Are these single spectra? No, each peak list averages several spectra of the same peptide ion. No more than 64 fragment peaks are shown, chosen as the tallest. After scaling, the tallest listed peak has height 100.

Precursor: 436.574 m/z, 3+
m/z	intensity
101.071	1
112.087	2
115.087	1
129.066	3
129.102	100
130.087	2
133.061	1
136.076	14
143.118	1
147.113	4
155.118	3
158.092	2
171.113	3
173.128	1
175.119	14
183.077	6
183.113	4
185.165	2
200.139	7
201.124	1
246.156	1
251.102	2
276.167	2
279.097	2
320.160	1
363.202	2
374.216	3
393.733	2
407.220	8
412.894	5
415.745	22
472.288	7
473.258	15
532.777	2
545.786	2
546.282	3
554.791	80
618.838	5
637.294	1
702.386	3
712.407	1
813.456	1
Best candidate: AKYDTTRPSLR, probability 0.99
Modified residues: none; Formula: C56H94N18O18; Calculated monoisotopic mass: 1306.6993 Da; Cleavages seen: 6 of 10; Organism: Escherichia coli; Order taken from the database: T5-R7, P8-L10
Peak assignments: 112.09 [immonium R-17], 136.08 [immonium Y], 158.09 [y1-17], 173.13 [internal SL-28], 175.12 [y1], 183.11 [b2-17], 200.14 [b2], 201.12 [internal SL], 251.10 [internal YD-28], 279.10 [internal YD], 363.20 [b3], 412.89 [y10^3+], 415.75 [y7^2+], 472.29 [y4], 473.26 [y8^2+], 545.79 [y9-18^2+], 546.28 [y9-17^2+], 554.79 [y9^2+], 618.84 [y10^2+], 712.41 [y6-17], 813.46 [y7-17]

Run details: The sample was sourced from Escherichia coli. Precursors were fragmented using HCD.